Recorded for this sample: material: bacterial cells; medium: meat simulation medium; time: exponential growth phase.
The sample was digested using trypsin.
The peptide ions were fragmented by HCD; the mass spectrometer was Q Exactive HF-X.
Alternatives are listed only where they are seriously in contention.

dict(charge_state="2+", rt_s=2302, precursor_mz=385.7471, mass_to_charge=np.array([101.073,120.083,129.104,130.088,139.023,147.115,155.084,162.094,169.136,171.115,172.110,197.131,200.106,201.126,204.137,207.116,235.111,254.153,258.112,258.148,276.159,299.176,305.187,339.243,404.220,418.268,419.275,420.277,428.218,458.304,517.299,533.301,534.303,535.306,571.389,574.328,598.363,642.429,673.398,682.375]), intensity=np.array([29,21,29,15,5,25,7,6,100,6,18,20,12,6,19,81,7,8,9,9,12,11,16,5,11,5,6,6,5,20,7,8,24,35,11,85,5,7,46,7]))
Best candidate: (cam)-AALPTIK
How sure: 70%
Precursor neutral mass: 769.480 Da
Interpreted peaks: 101.073 a1 | 129.104 y1-H2O | 130.088 y1-NH3 | 147.115 y1 | 172.110 a2 | 200.106 b2 | 458.304 y4 | 571.389 y5 | 642.429 y6